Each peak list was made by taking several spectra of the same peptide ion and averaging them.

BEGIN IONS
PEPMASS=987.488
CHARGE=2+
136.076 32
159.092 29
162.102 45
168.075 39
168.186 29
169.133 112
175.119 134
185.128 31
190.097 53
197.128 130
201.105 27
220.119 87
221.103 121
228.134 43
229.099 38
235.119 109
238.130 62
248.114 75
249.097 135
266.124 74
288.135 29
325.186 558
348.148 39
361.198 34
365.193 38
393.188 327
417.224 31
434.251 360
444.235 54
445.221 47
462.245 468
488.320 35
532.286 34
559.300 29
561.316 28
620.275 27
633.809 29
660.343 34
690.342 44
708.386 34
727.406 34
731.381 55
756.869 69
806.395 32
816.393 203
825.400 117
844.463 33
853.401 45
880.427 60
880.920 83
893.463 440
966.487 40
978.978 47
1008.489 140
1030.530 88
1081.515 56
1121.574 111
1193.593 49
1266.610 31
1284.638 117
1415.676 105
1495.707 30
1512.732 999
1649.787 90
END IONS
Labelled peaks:
175.12  y_1 +R
361.20  y_2 +W
561.32  y_4 +VT
708.39  y_5 +F
893.46  y_7 +GQ
1008.49  y_8 +D
1121.57  y_9 +I
1284.64  y_10 +Y
1415.68  y_11 +M
1649.79  y_13 +HP
825.40  y_13++
197.13  b_2 +PV
325.19  b_3 +Q
462.25  b_4 +H
559.30  b_5 +P
690.34  b_6 +M
853.40  b_7 +Y
966.49  b_8 +I
1081.52  b_9 +D
1512.73  b_13
756.87  b_13++
816.39  y_13-H2O++
880.43  y_14-H2O++
880.92  y_14-NH3++
444.24  b_4-H2O
445.22  b_4-NH3
1495.71  b_13-NH3
169.13  a_2
434.25  a_4
978.98  parent-NH3++
201.11  int PM-CO
228.13  int VQ
229.10  int PM
235.12  int HP
238.13  int QH-CO
266.12  int QH
288.14  int TW
365.19  int VQH
620.28  int PMYID
136.08  immonium Y
159.09  immonium W
Putative IDs:
1. PVQHPMYIDGQFVTWR: 0.99
Mods: none
Elemental formula: C92H132N24O23S
Theoretical neutral mass: 1972.9618 Da
Matched intensity: 78%
Bonds covered: 13 of 15
Order not shown by the fragments: P1-V2, G10-Q11

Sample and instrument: Species: Escherichia coli. The method of fragmentation was HCD.